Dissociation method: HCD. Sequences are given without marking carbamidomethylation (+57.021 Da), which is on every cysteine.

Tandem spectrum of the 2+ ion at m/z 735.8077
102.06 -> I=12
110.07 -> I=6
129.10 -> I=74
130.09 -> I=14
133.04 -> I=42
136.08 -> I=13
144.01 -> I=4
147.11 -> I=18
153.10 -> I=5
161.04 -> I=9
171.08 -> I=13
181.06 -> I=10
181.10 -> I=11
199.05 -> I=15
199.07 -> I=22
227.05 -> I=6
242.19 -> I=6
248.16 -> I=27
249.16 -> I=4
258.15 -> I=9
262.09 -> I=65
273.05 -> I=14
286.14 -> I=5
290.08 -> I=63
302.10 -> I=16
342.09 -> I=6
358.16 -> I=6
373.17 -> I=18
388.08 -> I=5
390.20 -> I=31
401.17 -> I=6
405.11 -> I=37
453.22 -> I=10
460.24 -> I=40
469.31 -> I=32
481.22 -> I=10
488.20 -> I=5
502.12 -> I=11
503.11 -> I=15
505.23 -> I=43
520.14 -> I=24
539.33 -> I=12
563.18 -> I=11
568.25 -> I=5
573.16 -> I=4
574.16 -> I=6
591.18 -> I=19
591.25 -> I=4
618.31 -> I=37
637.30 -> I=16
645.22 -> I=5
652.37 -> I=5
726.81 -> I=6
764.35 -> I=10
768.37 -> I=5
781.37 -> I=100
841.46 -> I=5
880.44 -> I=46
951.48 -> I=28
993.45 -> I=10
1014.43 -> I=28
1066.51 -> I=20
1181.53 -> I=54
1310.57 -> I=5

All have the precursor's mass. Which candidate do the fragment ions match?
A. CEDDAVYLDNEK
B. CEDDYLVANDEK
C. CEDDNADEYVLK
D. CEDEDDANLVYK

Pick A, CEDDAVYLDNEK. Series b and y, matched ions: 14 for A, 9 for B, 8 for C and 6 for D.

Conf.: 99%
Marked peaks:
immonium E	102.06
y1-H2O	129.10
y1-NH3	130.09
a1	133.04
immonium Y	136.08
y1	147.11
y2-H2O	258.15
a2	262.09
internal DAV	286.14
b2	290.08
internal DDA	302.10
y3-NH3	373.17
y3	390.20
internal DDAV	401.17
b3	405.11
y4-NH3	488.20
b4-H2O	502.12
y4	505.23
b4	520.14
a5	563.18
b5-H2O	573.16
b5	591.18
y5	618.31
precursor-H2O++	726.81
y6-NH3	764.35
y6	781.37
y7	880.44
y8	951.48
y9	1066.51
y10	1181.53
y11	1310.57